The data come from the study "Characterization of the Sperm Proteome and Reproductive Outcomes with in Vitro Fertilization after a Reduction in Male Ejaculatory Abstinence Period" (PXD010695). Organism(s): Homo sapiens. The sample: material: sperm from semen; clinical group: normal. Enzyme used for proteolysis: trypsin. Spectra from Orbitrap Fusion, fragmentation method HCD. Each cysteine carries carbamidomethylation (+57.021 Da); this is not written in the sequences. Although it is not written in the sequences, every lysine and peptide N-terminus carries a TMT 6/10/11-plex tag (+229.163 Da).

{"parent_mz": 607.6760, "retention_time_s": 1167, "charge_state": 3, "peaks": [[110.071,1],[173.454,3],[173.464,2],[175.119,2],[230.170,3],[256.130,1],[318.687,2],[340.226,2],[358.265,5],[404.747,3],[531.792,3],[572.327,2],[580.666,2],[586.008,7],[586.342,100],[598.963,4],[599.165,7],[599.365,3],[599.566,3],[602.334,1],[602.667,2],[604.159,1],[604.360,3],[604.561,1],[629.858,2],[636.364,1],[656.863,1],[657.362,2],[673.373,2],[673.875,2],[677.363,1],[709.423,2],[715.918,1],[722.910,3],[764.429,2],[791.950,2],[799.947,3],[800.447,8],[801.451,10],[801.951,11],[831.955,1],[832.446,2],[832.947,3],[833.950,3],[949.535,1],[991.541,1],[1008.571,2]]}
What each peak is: 110.071 H immonium; 175.119 y1; 230.170 tag ion; 340.226 y3++; 404.747 y4++; 586.342 precursor-CH4SO+++; 629.858 y8++; 636.364 b4-CH4SO; 673.373 y9++; 673.875 y9++ 13C; 722.910 y10++; 949.535 b7-CH4SO; 991.541 y6-NH3; 1008.571 y6
Possible sequences:
1. M(ox)VSHLAEEFKR (0.90)
Modified residues: oxidation on M1
Monoisotopic mass: 1820.0020 Da
Mass error: +2.3 ppm
Bonds covered: 7 of 10
Source protein: Heat shock-related 70 kDa protein 2 (HSPA2, P54652)
Protein's organism: Homo sapiens
Neutral mass: 1820.006 Da
Order not shown by the fragments: H4-L5, A6-E7, F9-K10